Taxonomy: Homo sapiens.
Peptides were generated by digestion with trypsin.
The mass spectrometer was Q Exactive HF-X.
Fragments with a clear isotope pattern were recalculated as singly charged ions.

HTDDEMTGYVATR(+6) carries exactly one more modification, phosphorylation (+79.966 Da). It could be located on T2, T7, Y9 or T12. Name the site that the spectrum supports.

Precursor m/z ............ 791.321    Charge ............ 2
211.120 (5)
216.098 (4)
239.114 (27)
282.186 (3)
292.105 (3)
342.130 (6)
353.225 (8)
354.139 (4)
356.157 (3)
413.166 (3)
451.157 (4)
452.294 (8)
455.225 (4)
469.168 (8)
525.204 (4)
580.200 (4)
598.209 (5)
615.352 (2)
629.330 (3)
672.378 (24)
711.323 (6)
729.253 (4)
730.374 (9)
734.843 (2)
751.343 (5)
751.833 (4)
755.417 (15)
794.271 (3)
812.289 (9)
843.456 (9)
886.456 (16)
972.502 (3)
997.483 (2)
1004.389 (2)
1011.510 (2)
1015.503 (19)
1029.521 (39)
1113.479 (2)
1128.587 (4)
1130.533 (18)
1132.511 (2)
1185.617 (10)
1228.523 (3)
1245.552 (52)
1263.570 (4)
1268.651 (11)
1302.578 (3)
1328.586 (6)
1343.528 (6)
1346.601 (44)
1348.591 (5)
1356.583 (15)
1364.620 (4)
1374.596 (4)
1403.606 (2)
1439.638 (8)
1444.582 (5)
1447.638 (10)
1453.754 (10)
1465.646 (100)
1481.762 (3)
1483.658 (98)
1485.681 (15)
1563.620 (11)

Modified at T7: HTDDEMT(ph)GYVATR(+6). The evidence from y5 at 615.352 and y6 at 672.378 fits T7 and not Y9. On the basis of b2 at 239.114, b4 at 469.168 and y11 at 1343.528, the site that fits is T7, not T2. The observation of y3 at 353.225, y4 at 452.294 and y6 at 672.378 is consistent with T7 and inconsistent with T12.

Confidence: very strong
What each peak is:
  1245.552 y11-H3PO4
  1346.601 y12-H3PO4
  239.114 b2
  672.378 y6
  1015.503 y9-H3PO4
  1130.533 y10-H3PO4
  886.456 y8-H3PO4
  755.417 y7-H3PO4
  812.289 b7-H3PO4
  469.168 b4
  353.225 y3
  452.294 y4
  1343.528 y11
  1444.582 y12
  211.120 a2
  598.209 b5
  354.139 b3
  451.157 b4-H2O
  729.253 b6
  580.200 b5-H2O
  282.186 y2
  1228.523 y10
  615.352 y5
  1113.479 y9